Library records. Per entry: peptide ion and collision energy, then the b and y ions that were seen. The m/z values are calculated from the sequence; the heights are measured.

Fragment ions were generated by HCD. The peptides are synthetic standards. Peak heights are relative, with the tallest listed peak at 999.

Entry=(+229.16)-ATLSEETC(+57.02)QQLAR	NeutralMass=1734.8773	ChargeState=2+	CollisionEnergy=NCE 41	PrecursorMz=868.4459
1435.685;170 [y12+]
1377.652;30 [b10+]
1334.637;170 [y11+]
1249.593;90 [b9+]
1221.553;320 [y10+]
1134.521;120 [y9+]
1121.535;130 [b8+]
1005.478;220 [y8+]
961.504;350 [b7+]
876.436;330 [y7+]
860.456;639 [b6+]
775.388;180 [y6+]
731.414;649 [b5+]
615.357;150 [y5+]
602.371;420 [b4+]
515.339;480 [b3+]
487.299;70 [y4+]
402.255;779 [b2+]
359.240;150 [y3+]
301.207;899 [b1+]
246.156;180 [y2+]
175.119;999 [y1+]

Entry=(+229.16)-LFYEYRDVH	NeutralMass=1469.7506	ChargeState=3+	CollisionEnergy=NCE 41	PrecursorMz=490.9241
981.442;20 [y7+]
818.379;30 [y6+]
782.429;110 [b4+]
689.337;50 [y5+]
653.386;80 [b3+]
608.814;270 [b7++]
551.300;70 [b6++]
526.273;10 [y4+]
490.323;240 [b2+]
370.172;20 [y3+]
343.254;260 [b1+]
255.145;100 [y2+]
156.077;999 [y1+]

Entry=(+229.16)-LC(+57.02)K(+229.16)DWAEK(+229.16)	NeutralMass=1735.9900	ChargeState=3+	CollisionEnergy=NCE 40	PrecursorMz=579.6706
975.570;130 [b4+]
877.462;170 [y5+]
762.435;609 [y4+]
697.879;140 [y7++]
681.368;100 [b7++]
617.863;100 [y6++]
616.847;90 [b6++]
581.328;100 [b5++]
576.355;400 [y3+]
505.318;290 [y2+]
503.285;120 [b2+]
488.289;999 [b4++]
430.775;60 [b3++]
376.276;779 [y1+]
343.254;290 [b1+]

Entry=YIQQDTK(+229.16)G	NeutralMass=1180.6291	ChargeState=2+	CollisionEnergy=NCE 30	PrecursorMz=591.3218
905.489;403 [y6+]
777.430;999 [y5+]
649.372;771 [y4+]
534.345;771 [y3+]
453.248;350 [y6++]
433.297;561 [y2+]
405.213;421 [b3+]

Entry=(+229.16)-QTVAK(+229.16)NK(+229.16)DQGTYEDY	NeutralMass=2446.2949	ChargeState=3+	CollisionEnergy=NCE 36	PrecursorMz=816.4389
1133.618;107 [b14++]
1076.104;71 [b13++]
1045.544;143 [y14++]
995.020;71 [y13++]
986.640;71 [b5+]
945.486;107 [y12++]
930.051;71 [b11++]
879.527;107 [b10++]
875.342;107 [y7+]
851.017;178 [b9++]
786.987;892 [b8++]
729.474;107 [b7++]
629.382;285 [b4+]
589.214;36 [y4+]
558.345;642 [b3+]
550.845;178 [b6++]
493.824;250 [b5++]
459.276;535 [b2+]
426.151;71 [y3+]
358.229;999 [b1+]
297.108;321 [y2+]
182.081;428 [y1+]

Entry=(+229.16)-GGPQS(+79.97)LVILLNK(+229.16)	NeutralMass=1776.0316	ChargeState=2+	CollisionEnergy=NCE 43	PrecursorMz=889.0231
948.475;70 [b7+]
928.639;140 [y6+]
829.571;350 [y5+]
716.487;500 [y4+]
603.403;589 [y3+]
569.324;500 [b4+]
490.319;739 [y2+]
441.266;150 [b3+]
376.276;999 [y1+]
344.213;909 [b2+]
287.192;679 [b1+]

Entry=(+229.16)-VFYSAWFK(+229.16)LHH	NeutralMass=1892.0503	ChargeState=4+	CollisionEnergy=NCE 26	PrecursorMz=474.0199
797.440;190 [b5+]
763.478;10 [y4+]
726.402;180 [b4+]
709.383;110 [y9++]
639.370;350 [b3+]
627.851;569 [y8++]
584.335;539 [y7++]
580.001;20 [b10+++]
548.816;999 [y6++]
476.307;819 [b2+]
473.257;30 [y9+++]
455.777;649 [y5++]
418.903;80 [y8+++]
406.220;40 [y3+]
389.892;90 [y7+++]
382.242;160 [y4++]
366.213;150 [y6+++]
329.239;150 [b1+]
304.187;20 [y5+++]
293.136;50 [y2+]
156.077;340 [y1+]
136.078;519 [y3+++]